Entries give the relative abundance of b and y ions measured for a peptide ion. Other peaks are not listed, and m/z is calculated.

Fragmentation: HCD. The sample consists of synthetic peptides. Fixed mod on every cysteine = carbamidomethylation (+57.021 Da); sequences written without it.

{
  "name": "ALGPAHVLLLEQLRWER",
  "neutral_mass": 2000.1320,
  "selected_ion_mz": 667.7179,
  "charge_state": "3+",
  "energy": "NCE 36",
  "mz_values": [175.119, 185.128, 242.150, 304.162, 339.203, 410.240, 444.246, 490.241, 508.767, 565.309, 621.851, 646.342, 678.406, 727.928, 759.451, 796.457, 831.976, 880.502, 887.485, 909.013, 914.017, 1016.527, 1129.611, 1242.695, 1355.779],
  "intensity_values": [32, 15, 9, 4, 1, 2, 11, 6, 3, 11, 22, 4, 100, 100, 4, 64, 39, 28, 5, 67, 1, 3, 2, 2, 3],
  "ion": ["y1", "b2", "b3", "y2", "b4", "b5", "y6++", "y3", "y7++", "y8++", "y9++", "y4", "b13++", "y11++", "b8", "y12++", "y13++", "y14++", "y6", "y15++", "b16++", "y7", "y8", "y9", "y10"]
}

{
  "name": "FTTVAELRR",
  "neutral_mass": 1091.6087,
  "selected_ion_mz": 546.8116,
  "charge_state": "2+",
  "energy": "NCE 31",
  "mz_values": [175.119, 249.123, 322.696, 331.220, 350.171, 372.230, 422.754, 444.304, 449.239, 473.277, 573.347, 644.384, 649.319, 743.452, 844.500, 918.504, 945.548],
  "intensity_values": [100, 36, 6, 4, 10, 12, 54, 33, 4, 51, 16, 45, 4, 18, 27, 43, 4],
  "ion": ["y1", "b2", "y5++", "y2", "b3", "y6++", "y7++", "y3", "b4", "y8++", "y4", "y5", "b6", "y6", "y7", "b8", "y8"]
}

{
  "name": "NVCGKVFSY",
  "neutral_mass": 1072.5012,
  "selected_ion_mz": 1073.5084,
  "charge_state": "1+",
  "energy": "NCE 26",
  "mz_values": [214.119, 374.149, 431.171, 559.266, 643.345, 658.334, 700.366, 805.403, 860.397, 892.435, 959.466],
  "intensity_values": [3, 14, 8, 30, 6, 100, 15, 60, 26, 33, 3],
  "ion": ["b2", "b3", "b4", "b5", "y5", "b6", "y6", "b7", "y7", "b8", "y8"]
}

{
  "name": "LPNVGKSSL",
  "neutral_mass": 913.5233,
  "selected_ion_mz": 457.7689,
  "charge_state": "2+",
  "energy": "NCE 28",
  "mz_values": [132.102, 211.144, 219.134, 325.187, 392.222, 401.227, 424.255, 434.261, 491.282, 590.351, 704.394, 801.446],
  "intensity_values": [2, 5, 2, 3, 4, 100, 2, 1, 16, 9, 17, 9],
  "ion": ["y1", "b2", "y2", "b3", "b8++", "y8++", "b4", "y4", "y5", "y6", "y7", "y8"]
}

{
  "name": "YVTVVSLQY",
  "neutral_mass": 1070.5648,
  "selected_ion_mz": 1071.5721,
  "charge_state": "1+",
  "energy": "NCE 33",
  "mz_values": [182.081, 263.139, 310.140, 364.187, 423.224, 463.255, 510.256, 562.324, 609.324, 649.356, 762.440],
  "intensity_values": [2, 67, 21, 100, 5, 62, 3, 17, 5, 11, 3],
  "ion": ["y1", "b2", "y2", "b3", "y3", "b4", "y4", "b5", "y5", "b6", "b7"]
}

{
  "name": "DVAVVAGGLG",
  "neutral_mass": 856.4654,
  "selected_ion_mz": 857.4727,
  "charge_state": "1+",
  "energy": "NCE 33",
  "mz_values": [189.123, 215.103, 246.145, 286.140, 303.166, 374.203, 385.208, 473.272, 484.277, 555.314, 612.335, 669.357],
  "intensity_values": [3, 19, 1, 100, 3, 5, 87, 4, 21, 6, 4, 10],
  "ion": ["y2", "b2", "y3", "b3", "y4", "y5", "b4", "y6", "b5", "b6", "b7", "b8"]
}

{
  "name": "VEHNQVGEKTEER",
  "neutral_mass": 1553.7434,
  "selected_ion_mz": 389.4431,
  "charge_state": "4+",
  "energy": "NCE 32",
  "mz_values": [175.119, 229.118, 240.614, 267.630, 304.162, 304.643, 331.677, 354.177, 366.177, 396.198, 424.709, 433.204, 442.885, 474.243, 480.220, 485.899, 534.252, 538.273, 595.294, 608.279, 662.347, 791.389, 848.411, 947.479],
  "intensity_values": [22, 2, 2, 3, 46, 4, 29, 2, 14, 3, 49, 29, 11, 18, 23, 1, 100, 2, 9, 19, 33, 5, 18, 5],
  "ion": ["y1", "b2", "b4++", "y4++", "y2", "b5++", "y5++", "b6++", "b3", "y6++", "y7++", "y3", "y11+++", "y8++", "b4", "y12+++", "y4", "y9++", "y10++", "b5", "y5", "y6", "y7", "y8"]
}

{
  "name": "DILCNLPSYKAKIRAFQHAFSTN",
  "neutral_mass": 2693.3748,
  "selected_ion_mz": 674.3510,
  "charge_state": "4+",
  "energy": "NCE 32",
  "mz_values": [133.061, 229.118, 234.108, 321.140, 342.202, 468.209, 539.246, 623.664, 646.331, 656.015, 673.700, 676.305, 693.709, 729.360, 731.724, 745.897, 785.067, 809.944, 822.762, 860.457, 891.476, 934.992, 983.518, 1040.060, 1097.082],
  "intensity_values": [65, 100, 28, 10, 17, 6, 7, 4, 8, 24, 5, 4, 5, 12, 9, 4, 36, 7, 30, 4, 6, 6, 93, 10, 19],
  "ion": ["y1", "b2", "y2", "y3", "b3", "y4", "y5", "y16+++", "y11++", "y17+++", "b17+++", "y6", "y18+++", "b6", "y19+++", "y13++", "y20+++", "y14++", "y21+++", "y22+++", "y15++", "y16++", "y17++", "y18++", "y19++"]
}

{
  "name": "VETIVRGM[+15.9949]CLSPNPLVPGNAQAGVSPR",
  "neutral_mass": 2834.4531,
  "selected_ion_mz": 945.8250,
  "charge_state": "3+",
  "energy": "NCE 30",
  "mz_values": [229.118, 272.172, 330.166, 359.204, 515.294, 527.275, 576.810, 586.331, 631.815, 680.342, 681.878, 698.420, 714.389, 737.363, 785.426, 785.889, 787.426, 842.431, 891.966, 899.469, 902.476, 956.491, 1053.544, 1062.507, 1147.578, 1152.612, 1175.591, 1262.623, 1362.749, 1473.719],
  "intensity_values": [3, 2, 2, 4, 3, 21, 2, 4, 2, 1, 3, 3, 4, 6, 3, 3, 2, 3, 2, 2, 2, 4, 100, 1, 2, 10, 5, 15, 4, 6],
  "ion": ["b2", "y2", "b3", "y3", "y5", "y11++", "y12++", "y6", "b11++", "b12++", "y14++", "b6", "y7", "b13++", "y8", "b14++", "y16++", "b15++", "b16++", "y9", "b8", "y10", "y11", "b9", "y22++", "y12", "b10", "b11", "y14", "b13"]
}

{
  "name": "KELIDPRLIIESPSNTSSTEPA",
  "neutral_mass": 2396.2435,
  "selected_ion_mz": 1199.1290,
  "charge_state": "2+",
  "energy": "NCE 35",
  "mz_values": [187.108, 258.145, 316.150, 371.229, 484.313, 599.340, 660.898, 704.414, 796.456, 852.494, 853.478, 904.002, 947.518, 965.578, 990.437, 991.034, 1041.557, 1078.662, 1106.079, 1191.746, 1320.789, 1407.821],
  "intensity_values": [100, 10, 3, 15, 9, 89, 2, 5, 4, 3, 8, 5, 5, 7, 3, 3, 3, 8, 6, 8, 12, 6],
  "ion": ["y2", "b2", "y3", "b3", "b4", "b5", "b11++", "b12++", "b14++", "b7", "b15++", "b16++", "b17++", "b8", "y10", "b18++", "b19++", "b9", "b20++", "b10", "b11", "b12"]
}

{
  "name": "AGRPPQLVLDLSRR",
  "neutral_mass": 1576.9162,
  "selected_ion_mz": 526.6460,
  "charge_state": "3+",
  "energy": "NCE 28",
  "mz_values": [129.066, 175.119, 209.630, 266.172, 285.167, 304.169, 323.685, 360.711, 380.227, 410.245, 418.252, 429.761, 466.787, 486.303, 524.301, 531.336, 550.333, 598.859, 607.331, 646.363, 647.385, 702.410, 720.415, 759.447, 819.484, 1047.595],
  "intensity_values": [3, 26, 3, 83, 38, 11, 3, 22, 9, 17, 6, 6, 6, 3, 5, 6, 2, 6, 13, 11, 100, 30, 21, 9, 11, 26],
  "ion": ["b2", "y1", "y3++", "y4++", "b3", "b6++", "y5++", "b7++", "y6++", "b8++", "y3", "y7++", "b9++", "y8++", "b10++", "y4", "y9++", "y10++", "b6", "y5", "y11++", "b13++", "b7", "y6", "b8", "b10"]
}